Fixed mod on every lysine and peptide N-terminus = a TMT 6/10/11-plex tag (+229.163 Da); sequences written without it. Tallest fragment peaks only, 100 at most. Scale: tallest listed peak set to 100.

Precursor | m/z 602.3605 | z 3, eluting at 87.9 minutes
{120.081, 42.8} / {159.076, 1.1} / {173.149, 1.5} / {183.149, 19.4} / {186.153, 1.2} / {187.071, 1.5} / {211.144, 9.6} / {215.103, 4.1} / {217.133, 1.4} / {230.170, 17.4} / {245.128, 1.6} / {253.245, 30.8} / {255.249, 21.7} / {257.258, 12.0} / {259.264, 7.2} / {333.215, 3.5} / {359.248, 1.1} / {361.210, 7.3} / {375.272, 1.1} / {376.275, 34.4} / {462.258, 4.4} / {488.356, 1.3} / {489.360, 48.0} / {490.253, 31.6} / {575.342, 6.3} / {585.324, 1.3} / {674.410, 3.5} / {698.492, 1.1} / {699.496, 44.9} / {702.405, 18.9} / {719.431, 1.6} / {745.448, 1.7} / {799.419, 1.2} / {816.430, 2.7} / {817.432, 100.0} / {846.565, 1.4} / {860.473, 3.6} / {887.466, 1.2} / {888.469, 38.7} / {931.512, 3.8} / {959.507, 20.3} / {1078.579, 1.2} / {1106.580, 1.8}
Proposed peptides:
1. MELVDAAFPLLK (almost certain, 99%)
Modifications: only the fixed ones
Chemical formula: C79[13C]8H143N15[15N]2O21S
Theoretical neutral mass: 1804.0574 Da
Precursor error: +1.2 ppm
Matched intensity: 85%
Cleavages seen: 9 of 11
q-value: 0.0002
Precursor neutral mass: 1804.060 Da
Order not fixed by the main ion series: L3-V4, P9-L10
Marked peaks:
m/z 120.081: imm F
m/z 159.076: internal-DA-CO
m/z 183.149: internal-PL-CO
m/z 187.071: internal-DA
m/z 211.144: internal-PL
m/z 215.103: internal-VD
m/z 217.133: internal-FP-CO
m/z 230.170: cleaved tag
m/z 245.128: internal-FP
m/z 333.215: a1
m/z 359.248: y1-NH3
m/z 361.210: b1
m/z 376.275: y1
m/z 462.258: a2
m/z 489.360: y2
m/z 490.253: b2
m/z 575.342: a3
m/z 585.324: b3-H2O
m/z 674.410: a4
m/z 699.496: y4
m/z 702.405: b4
m/z 799.419: b5-H2O
m/z 817.432: b5
m/z 846.565: y5
m/z 860.473: a6
m/z 888.469: b6
m/z 931.512: a7
m/z 959.507: b7
m/z 1078.579: a8
m/z 1106.580: b8

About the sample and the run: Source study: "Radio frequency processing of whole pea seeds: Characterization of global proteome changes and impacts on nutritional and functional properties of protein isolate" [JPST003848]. Sample from Lathyrus oleraceus subsp. oleraceus. Sample conditions: material: seed protein isolate. Protease for the digest: trypsin. The peptides were measured on Q Exactive.